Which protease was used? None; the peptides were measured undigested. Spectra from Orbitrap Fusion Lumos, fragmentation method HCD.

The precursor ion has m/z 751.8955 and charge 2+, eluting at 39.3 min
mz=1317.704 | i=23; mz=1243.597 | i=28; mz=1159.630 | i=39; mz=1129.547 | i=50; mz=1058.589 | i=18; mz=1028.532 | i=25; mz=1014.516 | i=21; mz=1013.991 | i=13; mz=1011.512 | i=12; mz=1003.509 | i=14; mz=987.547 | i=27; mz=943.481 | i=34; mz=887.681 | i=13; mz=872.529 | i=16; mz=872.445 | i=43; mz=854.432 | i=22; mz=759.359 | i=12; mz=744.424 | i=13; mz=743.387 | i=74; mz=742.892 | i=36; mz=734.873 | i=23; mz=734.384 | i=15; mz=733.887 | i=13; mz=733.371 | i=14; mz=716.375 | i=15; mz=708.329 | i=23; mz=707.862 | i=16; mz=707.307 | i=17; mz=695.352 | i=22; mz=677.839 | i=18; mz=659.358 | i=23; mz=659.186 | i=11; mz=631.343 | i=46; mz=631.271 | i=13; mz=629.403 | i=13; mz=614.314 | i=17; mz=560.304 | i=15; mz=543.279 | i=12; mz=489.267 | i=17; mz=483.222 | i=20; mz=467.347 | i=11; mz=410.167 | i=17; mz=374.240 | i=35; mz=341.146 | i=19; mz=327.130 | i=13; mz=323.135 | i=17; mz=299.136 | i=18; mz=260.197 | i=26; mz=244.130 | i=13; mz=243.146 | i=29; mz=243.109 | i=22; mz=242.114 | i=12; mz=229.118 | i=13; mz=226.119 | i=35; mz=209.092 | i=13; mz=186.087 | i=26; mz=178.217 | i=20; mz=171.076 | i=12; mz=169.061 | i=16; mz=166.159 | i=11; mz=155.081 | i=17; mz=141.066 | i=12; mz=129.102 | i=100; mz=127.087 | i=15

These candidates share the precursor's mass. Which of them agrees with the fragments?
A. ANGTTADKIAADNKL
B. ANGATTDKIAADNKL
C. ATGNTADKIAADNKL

Answer: A

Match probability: 0.99
What each peak is:
260.197 y2
374.240 y3
489.267 y4
560.304 y5
631.343 y6
744.424 y7
872.529 y8
987.547 y9
1058.589 y10
1159.630 y11
1317.704 y13
659.358 y13++
716.375 y14++
186.087 b2
243.109 b3
631.271 b7
759.359 b8
872.445 b9
943.481 b10
1014.516 b11
1129.547 b12
1243.597 b13
543.279 y5-NH3
614.314 y6-NH3
707.862 y14-NH3++
169.061 b2-NH3
327.130 b4-NH3
854.432 b9-H2O
677.839 b14-NH3++
742.892 parent-H2O++
743.387 parent-NH3++
243.146 internal-NK
244.130 internal-DK